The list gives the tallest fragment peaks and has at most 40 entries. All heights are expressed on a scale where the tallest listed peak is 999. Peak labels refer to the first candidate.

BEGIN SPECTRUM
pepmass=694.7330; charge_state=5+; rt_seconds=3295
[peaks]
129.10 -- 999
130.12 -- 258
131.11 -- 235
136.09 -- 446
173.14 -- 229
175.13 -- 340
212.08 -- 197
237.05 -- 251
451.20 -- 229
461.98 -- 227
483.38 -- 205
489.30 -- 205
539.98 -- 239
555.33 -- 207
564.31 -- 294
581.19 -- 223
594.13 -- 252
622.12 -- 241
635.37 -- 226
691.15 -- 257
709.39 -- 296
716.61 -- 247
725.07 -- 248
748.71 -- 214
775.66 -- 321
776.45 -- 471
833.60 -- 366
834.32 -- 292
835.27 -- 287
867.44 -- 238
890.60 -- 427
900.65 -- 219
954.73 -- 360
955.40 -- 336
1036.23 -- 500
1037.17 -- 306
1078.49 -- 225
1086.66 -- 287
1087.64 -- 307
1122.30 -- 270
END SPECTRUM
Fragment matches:
* 175.13 = y1
* 451.20 = y3
* 564.31 = y4
* 635.37 = y5
* 834.32 = y7
* 833.60 = y14^2+
* 954.73 = y16^2+
* 1036.23 = y17^2+
* 1086.66 = y18^2+
* 1122.30 = y19^2+
* 748.71 = y19^3+
* 483.38 = b5
* 867.44 = b9
* 136.09 = immonium Y
Best match: SAKPVGPDDMGATATYELDTEKDKDAQAIFER - 99%
Formula: C148H233N39O55S
Calculated monoisotopic mass: 3468.6355 Da
Precursor error: -2.0 ppm
Matched intensity: 36%
Backbone bonds with an ion: 12 of 31
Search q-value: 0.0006
Observed mass: 3468.629 Da
Stretches of unproven order: S1-V5, G6-D9, M10-T13, E17-L18, D19-D25, A26-Q27, F30-E31

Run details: The sample comes from Xenopus laevis. Conditions of this sample: material: egg extract; extract: biotinylated H3.3 N-terminal tail peptide pull-down, streptavidin beads. The sample was digested using trypsin. Fragmentation by HCD; spectra measured on Orbitrap Fusion. Fragment tolerance: 0.5 m/z.